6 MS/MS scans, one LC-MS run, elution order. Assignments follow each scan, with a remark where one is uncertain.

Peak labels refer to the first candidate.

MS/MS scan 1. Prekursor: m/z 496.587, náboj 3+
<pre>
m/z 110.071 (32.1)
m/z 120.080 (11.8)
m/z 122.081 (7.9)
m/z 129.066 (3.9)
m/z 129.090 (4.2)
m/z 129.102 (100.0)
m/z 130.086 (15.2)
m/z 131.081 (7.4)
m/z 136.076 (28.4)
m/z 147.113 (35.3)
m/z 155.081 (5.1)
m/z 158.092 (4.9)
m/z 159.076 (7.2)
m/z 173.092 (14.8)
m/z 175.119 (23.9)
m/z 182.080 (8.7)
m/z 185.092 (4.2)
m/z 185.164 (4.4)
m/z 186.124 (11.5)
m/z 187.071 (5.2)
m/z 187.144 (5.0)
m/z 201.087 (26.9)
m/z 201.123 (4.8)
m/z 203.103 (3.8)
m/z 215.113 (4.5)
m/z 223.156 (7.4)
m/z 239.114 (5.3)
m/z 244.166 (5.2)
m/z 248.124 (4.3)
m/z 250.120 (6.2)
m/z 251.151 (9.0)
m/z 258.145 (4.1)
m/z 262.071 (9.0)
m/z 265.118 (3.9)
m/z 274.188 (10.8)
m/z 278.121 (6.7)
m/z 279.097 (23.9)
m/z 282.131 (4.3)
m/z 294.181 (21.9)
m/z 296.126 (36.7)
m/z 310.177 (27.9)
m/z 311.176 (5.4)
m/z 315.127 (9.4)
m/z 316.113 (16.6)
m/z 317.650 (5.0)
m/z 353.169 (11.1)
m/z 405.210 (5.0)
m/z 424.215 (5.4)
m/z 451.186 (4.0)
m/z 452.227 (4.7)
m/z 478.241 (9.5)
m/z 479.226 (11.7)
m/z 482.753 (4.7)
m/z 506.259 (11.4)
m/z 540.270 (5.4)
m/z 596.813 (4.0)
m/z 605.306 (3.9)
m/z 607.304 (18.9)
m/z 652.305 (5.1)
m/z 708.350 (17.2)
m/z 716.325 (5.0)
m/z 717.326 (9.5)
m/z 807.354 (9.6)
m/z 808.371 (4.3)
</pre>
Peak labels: 110.07 is imm. H, 131.08 is a(2), 158.09 is y(1)-NH3, 159.08 is b(2), 175.12 is y(1), 278.12 is b(3)-H2O, 317.65 is b(7)-H2O++, 405.21 is y(3), 482.75 is y(9)++, 506.26 is y(4), 540.27 is y(10)++, 596.81 is y(11)++, 607.30 is y(5), 652.31 is b(7), 708.35 is y(6)
Call: SAHIDAGKTTTTER
Confidence in the match: secure, 99%
Explained intensity: 21%
Bonds covered: 10 of 13
Measured neutral mass: 1486.739 Da
Order not shown by the fragments: S1-A2, A6-G7, T12-E13

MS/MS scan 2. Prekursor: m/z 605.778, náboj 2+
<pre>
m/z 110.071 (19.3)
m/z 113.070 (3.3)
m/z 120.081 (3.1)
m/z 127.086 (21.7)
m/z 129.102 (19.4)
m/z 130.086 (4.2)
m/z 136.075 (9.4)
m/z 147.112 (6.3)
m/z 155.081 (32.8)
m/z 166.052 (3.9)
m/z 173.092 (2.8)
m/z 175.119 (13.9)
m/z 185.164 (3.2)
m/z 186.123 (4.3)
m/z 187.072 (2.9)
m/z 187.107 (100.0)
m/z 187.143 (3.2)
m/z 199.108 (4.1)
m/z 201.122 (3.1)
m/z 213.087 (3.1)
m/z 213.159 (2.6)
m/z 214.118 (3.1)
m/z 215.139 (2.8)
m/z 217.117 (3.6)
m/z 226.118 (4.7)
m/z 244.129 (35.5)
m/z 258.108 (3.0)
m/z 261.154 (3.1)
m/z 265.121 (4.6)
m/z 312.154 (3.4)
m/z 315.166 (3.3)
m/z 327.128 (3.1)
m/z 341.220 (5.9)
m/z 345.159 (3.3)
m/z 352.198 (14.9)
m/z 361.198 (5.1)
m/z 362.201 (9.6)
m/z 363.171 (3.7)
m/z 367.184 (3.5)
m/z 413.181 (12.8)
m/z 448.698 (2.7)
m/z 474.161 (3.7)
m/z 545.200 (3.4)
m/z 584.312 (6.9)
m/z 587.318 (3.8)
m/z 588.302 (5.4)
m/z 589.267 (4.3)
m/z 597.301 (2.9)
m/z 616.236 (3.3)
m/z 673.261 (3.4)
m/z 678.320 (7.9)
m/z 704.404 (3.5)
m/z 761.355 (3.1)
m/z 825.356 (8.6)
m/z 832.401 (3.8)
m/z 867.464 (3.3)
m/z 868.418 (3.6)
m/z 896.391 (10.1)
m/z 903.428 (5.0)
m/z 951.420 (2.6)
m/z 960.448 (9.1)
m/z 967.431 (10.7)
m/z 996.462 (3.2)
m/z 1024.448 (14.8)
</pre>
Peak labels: 110.07 is imm. H, 127.09 is int. GP-CO, 155.08 is int. GP, 187.11 is y(2), 187.14 is a(2), 213.09 is int. PD, 215.14 is b(2), 226.12 is y(3)-H2O, 244.13 is y(3), 315.17 is y(4), 327.13 is int. PDN, 352.20 is b(3), 413.18 is b(7)++, 448.70 is b(8)++, 474.16 is int. PDNM[Oxidation], 545.20 is int. PDNM[Oxidation]A, 616.24 is int. PDNM[Oxidation]AA, 678.32 is b(6), 761.36 is b(7)-CH4SO, 825.36 is b(7), 896.39 is b(8), 903.43 is b(9)-CH4SO, 960.45 is b(10)-CH4SO, 967.43 is b(9), 1024.45 is b(10)
Call: TLHPDNM[Oxidation]AAGPA
Confidence in the match: secure, 99%
Explained intensity: 65%
Bonds covered: 7 of 11
Measured neutral mass: 1209.541 Da
Order not shown by the fragments: T1-L2, P4-N6, P11-A12

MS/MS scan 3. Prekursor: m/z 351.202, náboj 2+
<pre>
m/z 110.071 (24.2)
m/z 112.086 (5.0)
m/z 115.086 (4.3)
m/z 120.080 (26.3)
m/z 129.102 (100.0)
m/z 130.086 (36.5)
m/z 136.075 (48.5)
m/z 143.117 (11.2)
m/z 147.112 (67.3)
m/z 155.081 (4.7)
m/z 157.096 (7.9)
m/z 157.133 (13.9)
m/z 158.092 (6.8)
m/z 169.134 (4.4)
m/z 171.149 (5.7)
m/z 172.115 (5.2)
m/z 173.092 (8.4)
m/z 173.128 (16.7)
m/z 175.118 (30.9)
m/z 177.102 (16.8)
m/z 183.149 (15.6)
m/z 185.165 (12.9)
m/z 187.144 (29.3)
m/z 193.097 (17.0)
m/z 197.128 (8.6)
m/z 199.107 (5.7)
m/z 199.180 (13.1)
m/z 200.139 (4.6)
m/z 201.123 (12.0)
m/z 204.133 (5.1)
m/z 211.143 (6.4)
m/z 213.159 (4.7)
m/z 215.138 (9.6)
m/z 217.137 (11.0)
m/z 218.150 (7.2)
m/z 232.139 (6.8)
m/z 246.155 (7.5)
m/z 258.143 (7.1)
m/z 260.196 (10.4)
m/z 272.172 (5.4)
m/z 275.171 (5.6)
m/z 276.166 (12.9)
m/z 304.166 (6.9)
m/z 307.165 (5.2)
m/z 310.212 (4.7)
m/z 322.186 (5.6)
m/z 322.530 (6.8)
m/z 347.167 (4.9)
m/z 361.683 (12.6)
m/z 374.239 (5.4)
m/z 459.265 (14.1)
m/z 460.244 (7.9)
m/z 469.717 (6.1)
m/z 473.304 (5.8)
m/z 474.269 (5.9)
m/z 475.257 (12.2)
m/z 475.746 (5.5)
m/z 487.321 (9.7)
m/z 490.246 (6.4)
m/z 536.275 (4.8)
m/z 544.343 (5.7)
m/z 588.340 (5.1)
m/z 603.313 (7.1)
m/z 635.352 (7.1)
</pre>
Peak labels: 112.09 is imm. R-NH3, 158.09 is y(1)-NH3, 175.12 is y(1), 232.14 is y(2), 307.17 is y(6)-NH3++, 347.17 is y(3), 460.24 is y(4)
Call: AGIIN[Deamidated]GR
Confidence in the match: uncertain, 60%
Measured neutral mass: 700.389 Da

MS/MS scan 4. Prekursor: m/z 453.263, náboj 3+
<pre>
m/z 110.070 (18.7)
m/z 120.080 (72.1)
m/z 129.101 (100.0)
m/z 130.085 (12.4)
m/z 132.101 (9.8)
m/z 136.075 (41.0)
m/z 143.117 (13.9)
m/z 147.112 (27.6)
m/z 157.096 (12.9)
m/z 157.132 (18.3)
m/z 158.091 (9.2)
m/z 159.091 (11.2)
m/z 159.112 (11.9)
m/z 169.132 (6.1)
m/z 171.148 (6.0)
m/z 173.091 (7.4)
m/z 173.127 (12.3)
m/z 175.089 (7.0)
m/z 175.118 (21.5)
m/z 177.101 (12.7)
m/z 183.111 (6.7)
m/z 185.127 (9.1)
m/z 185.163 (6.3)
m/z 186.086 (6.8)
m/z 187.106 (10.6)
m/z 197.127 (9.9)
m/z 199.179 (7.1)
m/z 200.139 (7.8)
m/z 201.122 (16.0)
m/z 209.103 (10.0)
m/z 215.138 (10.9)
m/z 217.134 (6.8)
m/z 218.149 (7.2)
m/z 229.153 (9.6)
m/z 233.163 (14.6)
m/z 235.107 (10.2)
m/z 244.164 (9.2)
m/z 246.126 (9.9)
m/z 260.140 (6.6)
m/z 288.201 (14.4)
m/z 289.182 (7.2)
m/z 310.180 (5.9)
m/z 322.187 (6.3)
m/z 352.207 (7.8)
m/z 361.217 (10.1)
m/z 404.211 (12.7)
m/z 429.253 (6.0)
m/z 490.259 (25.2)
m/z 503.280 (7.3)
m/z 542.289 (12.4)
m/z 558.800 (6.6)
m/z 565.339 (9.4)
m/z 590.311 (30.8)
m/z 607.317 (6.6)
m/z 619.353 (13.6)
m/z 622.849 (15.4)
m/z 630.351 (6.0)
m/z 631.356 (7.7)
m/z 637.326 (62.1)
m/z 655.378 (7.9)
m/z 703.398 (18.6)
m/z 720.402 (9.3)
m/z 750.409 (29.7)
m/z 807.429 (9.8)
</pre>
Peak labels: 129.10 is y(1)-H2O, 130.09 is y(1)-NH3, 147.11 is y(1), 158.09 is a(2), 186.09 is b(2), 200.14 is y(2)-H2O, 201.12 is y(2)-NH3, 218.15 is y(2), 289.18 is y(3), 404.21 is y(4), 503.28 is y(5), 542.29 is b(5), 590.31 is y(6), 655.38 is b(6), 703.40 is y(7)
Call: NADKLIISVDAAK
Confidence in the match: secure, 99%
Explained intensity: 30%
Bonds covered: 9 of 12
Measured neutral mass: 1356.767 Da
Order not shown by the fragments: N1-A2, D3-L5

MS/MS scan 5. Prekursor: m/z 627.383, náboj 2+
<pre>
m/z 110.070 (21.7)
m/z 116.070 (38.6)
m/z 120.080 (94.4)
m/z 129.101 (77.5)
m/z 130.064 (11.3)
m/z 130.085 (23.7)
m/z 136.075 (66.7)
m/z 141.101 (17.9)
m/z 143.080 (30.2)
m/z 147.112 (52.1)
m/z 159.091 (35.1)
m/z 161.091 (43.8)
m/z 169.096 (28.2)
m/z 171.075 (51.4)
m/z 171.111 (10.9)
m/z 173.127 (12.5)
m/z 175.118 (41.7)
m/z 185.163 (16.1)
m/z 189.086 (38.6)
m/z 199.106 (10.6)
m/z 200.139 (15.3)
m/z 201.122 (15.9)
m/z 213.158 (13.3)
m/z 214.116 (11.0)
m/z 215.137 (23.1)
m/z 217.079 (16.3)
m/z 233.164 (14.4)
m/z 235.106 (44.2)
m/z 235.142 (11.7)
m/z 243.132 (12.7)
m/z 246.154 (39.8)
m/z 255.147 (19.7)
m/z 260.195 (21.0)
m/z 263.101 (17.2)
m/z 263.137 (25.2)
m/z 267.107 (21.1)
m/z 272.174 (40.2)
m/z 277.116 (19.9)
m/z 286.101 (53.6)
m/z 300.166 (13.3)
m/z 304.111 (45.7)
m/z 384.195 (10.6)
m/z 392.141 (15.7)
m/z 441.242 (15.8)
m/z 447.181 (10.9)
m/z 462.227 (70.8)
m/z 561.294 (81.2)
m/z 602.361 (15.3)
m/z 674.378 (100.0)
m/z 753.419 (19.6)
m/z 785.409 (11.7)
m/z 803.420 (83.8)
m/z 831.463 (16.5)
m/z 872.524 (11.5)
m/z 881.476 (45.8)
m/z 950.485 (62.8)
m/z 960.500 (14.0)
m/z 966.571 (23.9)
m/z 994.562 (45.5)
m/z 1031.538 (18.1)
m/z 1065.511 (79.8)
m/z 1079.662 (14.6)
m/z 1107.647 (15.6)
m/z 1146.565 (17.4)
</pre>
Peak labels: 129.10 is y(1)-H2O, 130.09 is y(1)-NH3, 147.11 is y(1), 189.09 is a(2), 217.08 is b(2), 260.20 is y(2), 441.24 is b(8)++, 753.42 is b(7), 881.48 is b(8), 966.57 is a(9), 994.56 is b(9), 1107.65 is b(10)
Call: DTVRPALQLIK
Confidence in the match: favoured, 80%
Measured neutral mass: 1252.751 Da

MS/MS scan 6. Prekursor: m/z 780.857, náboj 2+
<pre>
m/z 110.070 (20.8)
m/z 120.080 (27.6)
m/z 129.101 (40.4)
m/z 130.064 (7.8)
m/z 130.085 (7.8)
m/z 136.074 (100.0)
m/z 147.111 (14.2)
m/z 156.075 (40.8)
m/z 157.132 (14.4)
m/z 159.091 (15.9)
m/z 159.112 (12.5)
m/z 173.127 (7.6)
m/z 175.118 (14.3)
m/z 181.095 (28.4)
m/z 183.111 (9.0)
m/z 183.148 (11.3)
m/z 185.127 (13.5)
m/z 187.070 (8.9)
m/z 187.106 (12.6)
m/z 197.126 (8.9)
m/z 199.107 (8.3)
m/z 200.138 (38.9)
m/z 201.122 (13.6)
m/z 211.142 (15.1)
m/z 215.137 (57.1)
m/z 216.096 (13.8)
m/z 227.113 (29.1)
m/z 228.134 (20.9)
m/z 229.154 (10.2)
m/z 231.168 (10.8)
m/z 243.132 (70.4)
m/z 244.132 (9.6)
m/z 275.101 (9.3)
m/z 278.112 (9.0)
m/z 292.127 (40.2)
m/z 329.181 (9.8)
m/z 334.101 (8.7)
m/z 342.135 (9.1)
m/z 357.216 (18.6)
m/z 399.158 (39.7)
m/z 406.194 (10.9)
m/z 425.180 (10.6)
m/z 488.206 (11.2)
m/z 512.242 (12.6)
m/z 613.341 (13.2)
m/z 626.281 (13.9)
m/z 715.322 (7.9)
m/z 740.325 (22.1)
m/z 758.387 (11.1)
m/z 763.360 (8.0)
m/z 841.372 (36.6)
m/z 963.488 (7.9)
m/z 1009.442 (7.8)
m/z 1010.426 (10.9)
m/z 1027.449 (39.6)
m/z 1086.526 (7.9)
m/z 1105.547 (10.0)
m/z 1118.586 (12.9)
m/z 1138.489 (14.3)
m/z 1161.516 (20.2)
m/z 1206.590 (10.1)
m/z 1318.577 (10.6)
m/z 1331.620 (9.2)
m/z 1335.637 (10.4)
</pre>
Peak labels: 110.07 is imm. H, 136.07 is imm. Y, 156.08 is y(1), 159.09 is imm. W, 187.07 is int. DA, 200.14 is int. NI-CO, 215.14 is a(2), 216.10 is int. TN, 227.11 is y(2), 228.13 is int. NI, 243.13 is b(2), 292.13 is int. YQ, 342.14 is y(3), 399.16 is y(4), 406.19 is b(3), 512.24 is y(5), 626.28 is y(6), 740.33 is y(7), 841.37 is y(8), 1009.44 is y(9)-H2O, 1010.43 is y(9)-NH3, 1027.45 is y(9), 1138.49 is y(10)-NH3, 1318.58 is y(11)
Call: LEYQWTNNIGDAH
Confidence in the match: secure, 99%
Explained intensity: 58%
Bonds covered: 11 of 12
Measured neutral mass: 1559.699 Da
Order not shown by the fragments: L1-E2

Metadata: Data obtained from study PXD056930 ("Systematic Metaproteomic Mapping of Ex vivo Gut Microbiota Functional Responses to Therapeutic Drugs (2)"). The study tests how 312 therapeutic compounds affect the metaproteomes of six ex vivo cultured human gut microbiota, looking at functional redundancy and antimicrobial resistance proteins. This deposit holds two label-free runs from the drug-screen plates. The sample: organism: human gut metagenome; material: feces (ex vivo cultured gut microbiota). Protein digestion was performed with trypsin. Fragmentation was carried out by HCD, with Orbitrap Exploris 480 as the instrument.